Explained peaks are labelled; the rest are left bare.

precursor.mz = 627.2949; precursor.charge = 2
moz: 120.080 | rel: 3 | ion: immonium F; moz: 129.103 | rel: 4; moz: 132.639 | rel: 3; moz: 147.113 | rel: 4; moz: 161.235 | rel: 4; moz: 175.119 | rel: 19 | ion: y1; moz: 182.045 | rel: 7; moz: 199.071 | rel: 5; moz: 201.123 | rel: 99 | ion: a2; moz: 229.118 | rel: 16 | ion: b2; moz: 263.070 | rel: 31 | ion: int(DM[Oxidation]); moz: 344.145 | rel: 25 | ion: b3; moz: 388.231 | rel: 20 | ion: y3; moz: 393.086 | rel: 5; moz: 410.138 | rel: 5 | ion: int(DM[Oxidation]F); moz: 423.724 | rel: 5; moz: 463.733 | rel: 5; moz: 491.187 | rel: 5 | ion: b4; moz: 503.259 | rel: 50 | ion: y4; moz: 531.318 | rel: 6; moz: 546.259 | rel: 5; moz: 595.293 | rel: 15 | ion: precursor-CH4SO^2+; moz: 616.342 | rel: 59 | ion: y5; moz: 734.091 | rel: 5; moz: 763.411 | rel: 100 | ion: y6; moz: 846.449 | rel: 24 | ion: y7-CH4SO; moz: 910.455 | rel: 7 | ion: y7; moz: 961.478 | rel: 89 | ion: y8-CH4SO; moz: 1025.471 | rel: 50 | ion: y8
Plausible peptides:
  DIDM[Oxidation]FLDNVR, probability 99%
Calculated monoisotopic mass: 1252.5758 Da | Share of listed intensity explained: 92% | From protein: Striatin-interacting protein 1 (LOC113500551, A0A7E5W910) | Position in protein: 412-421 | Taxon: Trichoplusia ni | Residues whose order the peaks leave open: D1-I2, N8-V9

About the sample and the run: The study's record names Spodoptera frugiperda and Trichoplusia ni. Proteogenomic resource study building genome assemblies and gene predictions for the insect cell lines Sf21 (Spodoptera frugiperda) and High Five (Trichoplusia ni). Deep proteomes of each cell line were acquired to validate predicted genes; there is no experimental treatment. Sample conditions: strain: High Five; material: cells; extract: tryptic peptides, high pH reversed-phase prefractionated; method: MaxQuant Andromeda peak list, HCD FTMS. Proteolysis: trypsin. Multiply charged fragments may be listed at their singly charged m/z, since the data were charge-deconvoluted.